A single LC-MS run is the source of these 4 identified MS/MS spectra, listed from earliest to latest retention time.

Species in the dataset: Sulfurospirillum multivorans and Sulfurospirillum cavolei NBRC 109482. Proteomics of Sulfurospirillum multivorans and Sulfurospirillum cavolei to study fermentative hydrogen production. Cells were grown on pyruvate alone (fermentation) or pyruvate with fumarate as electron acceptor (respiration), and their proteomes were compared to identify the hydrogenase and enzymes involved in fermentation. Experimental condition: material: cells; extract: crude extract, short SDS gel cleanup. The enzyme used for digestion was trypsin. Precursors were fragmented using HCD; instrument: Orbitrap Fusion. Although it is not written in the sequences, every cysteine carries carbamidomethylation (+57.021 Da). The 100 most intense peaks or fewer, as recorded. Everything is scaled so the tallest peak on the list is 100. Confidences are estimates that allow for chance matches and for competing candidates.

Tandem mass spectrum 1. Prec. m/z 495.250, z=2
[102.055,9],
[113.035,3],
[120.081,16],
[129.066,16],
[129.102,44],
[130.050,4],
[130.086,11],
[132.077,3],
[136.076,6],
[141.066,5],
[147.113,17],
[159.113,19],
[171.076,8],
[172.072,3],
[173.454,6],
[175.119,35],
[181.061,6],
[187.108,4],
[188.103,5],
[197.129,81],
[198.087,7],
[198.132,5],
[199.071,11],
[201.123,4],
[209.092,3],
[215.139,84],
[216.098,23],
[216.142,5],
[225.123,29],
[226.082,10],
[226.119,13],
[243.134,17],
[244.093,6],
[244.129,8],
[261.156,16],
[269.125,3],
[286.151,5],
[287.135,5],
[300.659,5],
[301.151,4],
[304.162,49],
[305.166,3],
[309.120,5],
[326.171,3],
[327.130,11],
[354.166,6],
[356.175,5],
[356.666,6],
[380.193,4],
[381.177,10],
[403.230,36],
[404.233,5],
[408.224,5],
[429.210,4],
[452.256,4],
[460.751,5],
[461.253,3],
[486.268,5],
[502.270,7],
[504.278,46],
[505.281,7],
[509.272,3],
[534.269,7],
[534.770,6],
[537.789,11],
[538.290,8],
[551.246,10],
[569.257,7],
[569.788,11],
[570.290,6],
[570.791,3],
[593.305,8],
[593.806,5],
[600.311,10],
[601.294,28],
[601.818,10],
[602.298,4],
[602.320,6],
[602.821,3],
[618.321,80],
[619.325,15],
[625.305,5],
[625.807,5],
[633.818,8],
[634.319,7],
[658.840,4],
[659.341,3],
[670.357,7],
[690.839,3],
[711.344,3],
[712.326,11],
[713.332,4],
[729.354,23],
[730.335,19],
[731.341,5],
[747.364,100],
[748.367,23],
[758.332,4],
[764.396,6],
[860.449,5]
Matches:
  ELENTVER (prob. 0.99)
Formula: C40H68N12O17
Calculated monoisotopic mass: 988.4825 Da
Fragment matches: 102.055 is a1; 175.119 is y1; 188.103 is int NT-CO; 198.087 is int NT-H2O; 201.123 is int TV; 215.139 is a2; 216.098 is int NT; 216.142 is a2 isotope; 225.123 is b2-H2O; 226.082 is int EN-H2O; 243.134 is b2; 244.093 is int EN; 244.129 is y4-NH3++; 286.151 is y2-H2O; 287.135 is y2-NH3; 300.659 is y5-H2O++; 301.151 is y5-NH3++; 304.162 is y2; 305.166 is y2 isotope; 354.166 is b3-H2O; 403.230 is y3; 404.233 is y3 isotope; 486.268 is y4-H2O; 504.278 is y4; 505.281 is y4 isotope; 569.257 is b5-H2O; 600.311 is y5-H2O; 601.294 is y5-NH3; 602.298 is y5-NH3 isotope; 618.321 is y5; 619.325 is y5 isotope; 729.354 is y6-H2O; 730.335 is y6-NH3; 731.341 is y6-NH3 isotope; 747.364 is y6; 748.367 is y6 isotope; 860.449 is y7

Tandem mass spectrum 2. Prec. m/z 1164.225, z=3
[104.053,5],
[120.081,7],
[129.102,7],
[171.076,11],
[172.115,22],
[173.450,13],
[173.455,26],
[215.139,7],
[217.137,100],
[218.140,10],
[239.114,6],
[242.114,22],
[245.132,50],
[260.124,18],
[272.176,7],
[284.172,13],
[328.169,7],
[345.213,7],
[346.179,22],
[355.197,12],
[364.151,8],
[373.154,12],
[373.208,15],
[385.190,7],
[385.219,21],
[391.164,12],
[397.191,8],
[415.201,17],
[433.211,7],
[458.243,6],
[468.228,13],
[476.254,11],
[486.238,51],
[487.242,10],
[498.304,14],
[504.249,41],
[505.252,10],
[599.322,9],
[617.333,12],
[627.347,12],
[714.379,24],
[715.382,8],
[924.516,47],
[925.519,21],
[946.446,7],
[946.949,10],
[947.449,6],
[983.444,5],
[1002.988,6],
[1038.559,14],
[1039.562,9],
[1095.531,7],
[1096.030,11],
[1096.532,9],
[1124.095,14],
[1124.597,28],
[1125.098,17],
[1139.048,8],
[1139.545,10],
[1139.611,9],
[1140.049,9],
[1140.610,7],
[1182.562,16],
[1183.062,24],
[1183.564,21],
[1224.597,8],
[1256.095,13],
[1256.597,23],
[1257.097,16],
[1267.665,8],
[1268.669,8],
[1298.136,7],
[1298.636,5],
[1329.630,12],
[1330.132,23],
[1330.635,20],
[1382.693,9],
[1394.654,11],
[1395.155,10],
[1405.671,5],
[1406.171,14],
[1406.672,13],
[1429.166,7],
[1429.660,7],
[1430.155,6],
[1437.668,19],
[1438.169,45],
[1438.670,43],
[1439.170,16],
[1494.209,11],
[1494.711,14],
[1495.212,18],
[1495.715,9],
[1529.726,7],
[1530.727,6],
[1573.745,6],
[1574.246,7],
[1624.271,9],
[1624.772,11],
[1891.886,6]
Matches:
  MITSAISEFFSSGQLSQFM(ox)DQTNPLSEITHK (prob. 0.99)
Formula: C152H236N38O52S2
Calculated monoisotopic mass: 3489.6432 Da
Fragment matches: 104.053 is imm M; 120.081 is imm F; 129.102 is y1-H2O; 215.139 is int IT; 217.137 is a2; 218.140 is a2 isotope; 239.114 is int TH; 242.114 is int TSA-H2O; 245.132 is b2; 260.124 is int TSA; 284.172 is y2; 328.169 is b3-H2O; 346.179 is b3; 364.151 is int SEF; 373.208 is int ITSA; 385.219 is y3; 415.201 is b4-H2O; 433.211 is b4; 476.254 is a5; 486.238 is b5-H2O; 487.242 is b5-H2O isotope; 498.304 is y4; 504.249 is b5; 505.252 is b5 isotope; 599.322 is b6-H2O; 617.333 is b6; 627.347 is y5; 714.379 is y6; 715.382 is y6 isotope; 924.516 is y8; 925.519 is y8 isotope; 946.446 is y16++; 946.949 is y16++ isotope; 947.449 is y16++ 2nd isotope; 1002.988 is y17++; 1038.559 is y9; 1039.562 is y9 isotope; 1095.531 is y19++; 1096.030 is y19++ isotope; 1096.532 is y19++ 2nd isotope; 1139.048 is y20++; 1139.545 is y20++ isotope; 1139.611 is y10; 1140.049 is y20++ 2nd isotope; 1140.610 is y10 isotope; 1182.562 is y21++; 1183.062 is y21++ isotope; 1183.564 is y21++ 2nd isotope; 1256.095 is y22++; 1256.597 is y22++ isotope; 1257.097 is y22++ 2nd isotope; 1267.665 is y11; 1268.669 is y11 isotope; 1329.630 is y23++; 1330.132 is y23++ isotope; 1330.635 is y23++ 2nd isotope; 1382.693 is y12; 1405.671 is y25-CH4SO++; 1406.171 is y25-CH4SO++ isotope; 1406.672 is y25-CH4SO++ 2nd isotope; 1437.668 is y25++; 1438.169 is y25++ isotope; 1438.670 is y25++ 2nd isotope; 1439.170 is y25++ 3rd isotope; 1494.209 is y26++; 1494.711 is y26++ isotope; 1495.212 is y26++ 2nd isotope; 1495.715 is y26++ 3rd isotope; 1529.726 is y13; 1530.727 is y13 isotope; 1891.886 is y16

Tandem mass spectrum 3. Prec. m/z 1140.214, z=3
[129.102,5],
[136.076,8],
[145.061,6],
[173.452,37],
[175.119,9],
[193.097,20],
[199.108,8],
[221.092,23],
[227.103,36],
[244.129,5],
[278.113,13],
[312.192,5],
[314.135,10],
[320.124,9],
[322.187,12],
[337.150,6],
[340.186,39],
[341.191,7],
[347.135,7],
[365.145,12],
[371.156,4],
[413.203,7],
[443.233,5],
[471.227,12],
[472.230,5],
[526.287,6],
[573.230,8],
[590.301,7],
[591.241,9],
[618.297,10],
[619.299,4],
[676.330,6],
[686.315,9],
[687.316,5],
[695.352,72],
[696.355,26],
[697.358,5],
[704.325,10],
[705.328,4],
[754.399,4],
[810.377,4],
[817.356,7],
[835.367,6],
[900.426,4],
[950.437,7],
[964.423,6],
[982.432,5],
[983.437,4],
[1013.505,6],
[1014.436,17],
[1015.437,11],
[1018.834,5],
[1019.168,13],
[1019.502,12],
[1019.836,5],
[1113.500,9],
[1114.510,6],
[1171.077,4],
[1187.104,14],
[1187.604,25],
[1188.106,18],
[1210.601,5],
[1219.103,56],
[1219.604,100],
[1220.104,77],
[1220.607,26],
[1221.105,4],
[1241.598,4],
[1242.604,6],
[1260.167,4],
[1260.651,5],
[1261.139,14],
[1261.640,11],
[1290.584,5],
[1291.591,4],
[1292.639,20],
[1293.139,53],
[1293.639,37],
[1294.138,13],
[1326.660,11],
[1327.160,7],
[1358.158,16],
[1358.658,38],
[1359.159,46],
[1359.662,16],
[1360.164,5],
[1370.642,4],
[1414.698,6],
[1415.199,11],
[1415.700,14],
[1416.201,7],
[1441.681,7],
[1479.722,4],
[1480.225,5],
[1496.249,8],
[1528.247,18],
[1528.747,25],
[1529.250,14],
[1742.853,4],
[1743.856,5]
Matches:
  GYGSPEIMFPSEVLIDELAEKVGM(ox)DPFEFR (prob. 0.99)
Formula: C155H232N34O49S2
Calculated monoisotopic mass: 3417.6149 Da
Fragment matches: 136.076 is imm Y; 175.119 is y1; 193.097 is a2; 221.092 is b2; 278.113 is b3; 314.135 is int SPE; 322.187 is y2; 337.150 is a4; 340.186 is int PEI; 341.191 is int PEI isotope; 347.135 is b4-H2O; 365.145 is b4; 371.156 is int GSPE; 413.203 is int PSEV; 471.227 is int PEIM; 472.230 is int PEIM isotope; 526.287 is int PSEVL; 573.230 is b6-H2O; 591.241 is b6; 618.297 is int PEIMF; 619.299 is int PEIMF isotope; 676.330 is a7; 686.315 is b7-H2O; 687.316 is b7-H2O isotope; 695.352 is y5; 696.355 is y5 isotope; 697.358 is y5 2nd isotope; 704.325 is b7; 705.328 is b7 isotope; 810.377 is y6; 817.356 is b8-H2O; 835.367 is b8; 950.437 is y8-CH4SO; 964.423 is b9-H2O; 982.432 is b9; 983.437 is b9 isotope; 1014.436 is y8; 1015.437 is y8 isotope; 1113.500 is y9; 1114.510 is y9 isotope; 1187.104 is y21-CH4SO++; 1187.604 is y21-CH4SO++ isotope; 1188.106 is y21-CH4SO++ 2nd isotope; 1219.103 is y21++; 1219.604 is y21++ isotope; 1220.104 is y21++ 2nd isotope; 1220.607 is y21++ 3rd isotope; 1241.598 is y10; 1242.604 is y10 isotope; 1292.639 is y22++; 1293.139 is y22++ isotope; 1293.639 is y22++ 2nd isotope; 1294.138 is y22++ 3rd isotope; 1358.158 is y23++; 1358.658 is y23++ isotope; 1359.159 is y23++ 2nd isotope; 1359.662 is y23++ 3rd isotope; 1370.642 is y11; 1414.698 is y24++; 1415.199 is y24++ isotope; 1415.700 is y24++ 2nd isotope; 1416.201 is y24++ 3rd isotope; 1441.681 is y12

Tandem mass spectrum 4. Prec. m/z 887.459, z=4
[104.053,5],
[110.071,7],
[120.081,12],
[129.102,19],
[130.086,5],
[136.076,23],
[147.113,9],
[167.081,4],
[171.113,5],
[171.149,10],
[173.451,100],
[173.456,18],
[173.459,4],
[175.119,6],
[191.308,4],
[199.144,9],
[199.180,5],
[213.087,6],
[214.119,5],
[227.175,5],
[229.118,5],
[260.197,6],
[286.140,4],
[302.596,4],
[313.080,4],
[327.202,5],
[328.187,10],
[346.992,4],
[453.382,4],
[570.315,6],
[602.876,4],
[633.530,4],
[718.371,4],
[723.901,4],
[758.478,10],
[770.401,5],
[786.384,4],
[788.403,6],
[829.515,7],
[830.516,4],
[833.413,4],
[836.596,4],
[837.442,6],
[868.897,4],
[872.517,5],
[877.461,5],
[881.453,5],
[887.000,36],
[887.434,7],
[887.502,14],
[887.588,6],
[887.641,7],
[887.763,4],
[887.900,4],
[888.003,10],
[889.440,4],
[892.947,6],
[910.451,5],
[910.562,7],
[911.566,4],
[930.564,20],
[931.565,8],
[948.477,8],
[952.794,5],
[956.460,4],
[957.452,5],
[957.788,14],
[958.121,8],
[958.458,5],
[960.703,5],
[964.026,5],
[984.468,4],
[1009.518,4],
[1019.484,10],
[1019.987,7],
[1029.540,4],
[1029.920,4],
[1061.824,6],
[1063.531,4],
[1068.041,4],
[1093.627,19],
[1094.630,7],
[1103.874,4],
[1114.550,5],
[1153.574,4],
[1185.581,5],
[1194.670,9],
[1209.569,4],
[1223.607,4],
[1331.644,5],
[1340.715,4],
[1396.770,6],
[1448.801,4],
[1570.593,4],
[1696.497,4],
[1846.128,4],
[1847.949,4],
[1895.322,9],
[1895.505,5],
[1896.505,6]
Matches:
  VVEMQSEGGAAGTVHGSLQAGALTTTYTASQGLLLK (prob. 0.90)
Formula: C152H252N42O53S
Calculated monoisotopic mass: 3545.8036 Da
Fragment matches: 104.053 is imm M; 110.071 is imm H; 129.102 is y1-H2O; 130.086 is y1-NH3; 136.076 is imm Y; 147.113 is y1; 171.149 is a2; 199.144 is b2; 260.197 is y2; 328.187 is b3; 758.478 is y7; 829.515 is y8; 830.516 is y8 isotope; 930.564 is y9; 931.565 is y9 isotope; 1019.484 is b22++; 1019.987 is b22++ isotope; 1093.627 is y10; 1094.630 is y10 isotope; 1194.670 is y11; 1396.770 is y13